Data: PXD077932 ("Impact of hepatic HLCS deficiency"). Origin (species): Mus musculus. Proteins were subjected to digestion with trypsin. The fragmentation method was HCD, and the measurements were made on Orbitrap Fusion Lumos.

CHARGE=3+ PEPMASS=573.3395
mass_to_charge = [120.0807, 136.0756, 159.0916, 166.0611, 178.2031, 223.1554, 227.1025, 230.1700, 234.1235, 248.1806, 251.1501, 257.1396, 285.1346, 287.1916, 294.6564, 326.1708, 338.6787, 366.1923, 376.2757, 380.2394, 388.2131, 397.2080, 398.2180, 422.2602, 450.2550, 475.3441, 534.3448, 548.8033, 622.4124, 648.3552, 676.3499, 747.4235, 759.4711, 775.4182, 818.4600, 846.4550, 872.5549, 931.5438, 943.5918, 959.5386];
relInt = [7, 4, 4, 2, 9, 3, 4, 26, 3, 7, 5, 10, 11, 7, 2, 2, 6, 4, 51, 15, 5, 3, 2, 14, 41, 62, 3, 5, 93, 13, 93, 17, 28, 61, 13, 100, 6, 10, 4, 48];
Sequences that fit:
1. [+229.1629]-GYPEVALHFVK[+229.1629] (prob. 99%)
PTMs: a TMT 6/10/11-plex tag on the N-terminus and a TMT 6/10/11-plex tag on K11; Chemical formula: C77[13C]8H130N16[15N]2O19; Cleavages seen: 9 of 10; Protein match: Coatomer subunit alpha (Copa, Q8CIE6); Position in protein: 633-643
Fragment annotation:
120.0807 → immonium F
136.0756 → immonium Y
223.1554 → internal LH-28
227.1025 → internal PE
230.1700 → intact tag
251.1501 → internal LH
257.1396 → internal HF-28
285.1346 → internal HF
287.1916 → b1
326.1708 → internal PEV
376.2757 → y1
380.2394 → y4^2
397.2080 → internal PEVA
398.2180 → internal LHF
422.2602 → a2
450.2550 → b2
475.3441 → y2
548.8033 → b8^2
622.4124 → y3
648.3552 → a4
676.3499 → b4
747.4235 → a5
759.4711 → y4
775.4182 → b5
818.4600 → a6
846.4550 → b6
872.5549 → y5
931.5438 → a7
943.5918 → y6
959.5386 → b7